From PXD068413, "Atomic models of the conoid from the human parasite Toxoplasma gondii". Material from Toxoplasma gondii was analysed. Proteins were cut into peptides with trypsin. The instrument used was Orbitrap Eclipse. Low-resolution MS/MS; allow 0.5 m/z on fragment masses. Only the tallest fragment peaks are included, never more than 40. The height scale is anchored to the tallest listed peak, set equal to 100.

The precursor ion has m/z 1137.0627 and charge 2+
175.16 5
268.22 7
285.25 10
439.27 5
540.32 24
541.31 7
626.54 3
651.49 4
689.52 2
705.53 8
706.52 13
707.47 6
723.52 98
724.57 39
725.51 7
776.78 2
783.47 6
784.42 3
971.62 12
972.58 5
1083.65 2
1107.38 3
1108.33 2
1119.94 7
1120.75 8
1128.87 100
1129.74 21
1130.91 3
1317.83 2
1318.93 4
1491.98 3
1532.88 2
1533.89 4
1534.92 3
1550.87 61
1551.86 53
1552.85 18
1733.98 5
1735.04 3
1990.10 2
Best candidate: QRPLLDPSFHGLEAGDSFMR
Probability: 90%
PTMs: none | Molecular formula: C100H153N29O30S | Theoretical neutral mass: 2272.1059 Da | Precursor error: +2.2 ppm | Cleavages seen: 5 of 19 | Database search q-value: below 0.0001 | Stretches of unproven order: Q1-R2, P3-D6, P7-E13, A14-D16, S17-M19
Peak annotations:
b6	723.52
y14	1550.87
y14 M+1	1551.86
b6 M+1	724.57
y4	540.32
b6-NH3	706.52
b2	285.25
b6-H2O	705.53
y4 M+1	541.31
b2-NH3	268.22
y7	783.47
b6-NH3 M+1	707.47
y1	175.16
b16	1733.98
y7 M+1	784.42
b16 M+1	1735.04
y14-H2O	1532.88